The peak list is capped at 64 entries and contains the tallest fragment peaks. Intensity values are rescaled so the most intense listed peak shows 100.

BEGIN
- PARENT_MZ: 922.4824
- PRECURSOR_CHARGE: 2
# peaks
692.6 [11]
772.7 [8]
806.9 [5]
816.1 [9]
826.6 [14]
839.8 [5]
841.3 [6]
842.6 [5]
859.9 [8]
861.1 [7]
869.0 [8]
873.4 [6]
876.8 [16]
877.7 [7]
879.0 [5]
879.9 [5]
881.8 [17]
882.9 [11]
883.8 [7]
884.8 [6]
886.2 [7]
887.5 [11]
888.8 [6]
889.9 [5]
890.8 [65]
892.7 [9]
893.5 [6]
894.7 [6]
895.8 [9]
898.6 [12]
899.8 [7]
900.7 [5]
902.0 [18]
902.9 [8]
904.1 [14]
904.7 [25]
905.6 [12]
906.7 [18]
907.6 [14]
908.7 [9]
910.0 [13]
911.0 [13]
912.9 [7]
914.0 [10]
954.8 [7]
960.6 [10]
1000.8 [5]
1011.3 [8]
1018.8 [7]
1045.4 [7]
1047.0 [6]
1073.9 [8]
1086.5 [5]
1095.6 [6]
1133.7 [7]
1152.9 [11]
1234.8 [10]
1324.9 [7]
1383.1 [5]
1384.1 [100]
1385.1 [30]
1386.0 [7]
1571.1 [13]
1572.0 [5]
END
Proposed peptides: {"KDGPVITDLGNM[Oxidation]VVDVR": "highly likely"}
Theoretical neutral mass: 1842.9509 Da
Bond coverage: 5 of 16
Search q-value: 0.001
Residues whose order the peaks leave open: K1-G3, P4-I6, L9-D15, V16-R17
Peak labels: y9 1018.8; y10 1133.7; y11 1234.8; y14++ 772.7; b8 826.6; b15 1571.1; y8-H2O 887.5; y9-H2O 1000.8; b15 13C 1572.0

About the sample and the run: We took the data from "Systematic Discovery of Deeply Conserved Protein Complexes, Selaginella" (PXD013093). The specimen is from Selaginella moellendorffii. Recorded for this sample: run type: fraction series; material: green tissue; extract: native protein extract, size exclusion chromatography; fraction: SEC fraction 23. The peptides result from digestion with trypsin. Acquired on Orbitrap Fusion Lumos. Expect fragment mass errors of up to 0.5 m/z.